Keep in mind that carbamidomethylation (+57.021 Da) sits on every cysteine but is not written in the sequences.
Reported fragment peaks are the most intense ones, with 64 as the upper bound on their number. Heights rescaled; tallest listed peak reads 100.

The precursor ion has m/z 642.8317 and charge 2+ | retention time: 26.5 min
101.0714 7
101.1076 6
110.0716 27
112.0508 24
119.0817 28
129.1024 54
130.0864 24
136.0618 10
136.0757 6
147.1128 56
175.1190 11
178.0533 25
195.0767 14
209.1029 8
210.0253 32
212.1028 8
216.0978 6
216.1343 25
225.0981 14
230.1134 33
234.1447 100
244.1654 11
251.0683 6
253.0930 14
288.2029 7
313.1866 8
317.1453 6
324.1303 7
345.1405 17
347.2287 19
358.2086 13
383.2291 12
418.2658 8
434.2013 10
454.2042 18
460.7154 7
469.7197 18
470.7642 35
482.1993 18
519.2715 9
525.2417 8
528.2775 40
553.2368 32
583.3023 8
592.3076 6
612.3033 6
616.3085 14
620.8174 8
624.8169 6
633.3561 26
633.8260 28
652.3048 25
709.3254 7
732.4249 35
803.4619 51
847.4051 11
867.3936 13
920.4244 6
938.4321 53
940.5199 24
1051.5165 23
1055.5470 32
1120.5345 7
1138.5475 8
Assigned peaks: 147.11 -> y1 | 234.14 -> y2 | 347.23 -> y3 | 418.27 -> y4 | 633.36 -> y6 | 732.42 -> y7 | 803.46 -> y8 | 940.52 -> y9 | 470.76 -> y9²⁺ | 1055.55 -> y10 | 528.28 -> y10²⁺ | 592.31 -> y11²⁺ | 230.11 -> b2 | 345.14 -> b3 | 482.20 -> b4 | 553.24 -> b5 | 652.30 -> b6 | 867.39 -> b8 | 434.20 -> b8²⁺ | 938.43 -> b9 | 469.72 -> b9²⁺ | 1051.52 -> b10 | 1138.55 -> b11 | 129.10 -> y1-H2O | 130.09 -> y1-NH3 | 216.13 -> y2-H2O | 519.27 -> y10-H2O²⁺ | 583.30 -> y11-H2O²⁺ | 212.10 -> b2-H2O | 920.42 -> b9-H2O | 460.72 -> b9-H2O²⁺ | 1120.53 -> b11-H2O | 317.15 -> a3 | 454.20 -> a4 | 525.24 -> a5 | 633.83 -> parent-H2O²⁺ | 209.10 -> int. HA | 216.10 -> int. TN | 225.10 -> int. DH-CO | 253.09 -> int. DH | 324.13 -> int. DHA | 101.07 -> immonium Q | 101.11 -> immonium K | 110.07 -> immonium H
Top candidate: TQDHAVTNALSK (0.99)
Formula: C53H89N17O20
Monoisotopic mass: 1283.6470 Da
Precursor error: +1.5 ppm
Cleavages seen: 10 of 11
Taxon: Porites lobata

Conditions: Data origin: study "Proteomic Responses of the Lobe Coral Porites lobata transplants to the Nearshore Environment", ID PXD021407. The biological material was derived from Porites lobata. Proteolysis: trypsin. Acquisition details: instrument Q Exactive, fragmentation HCD.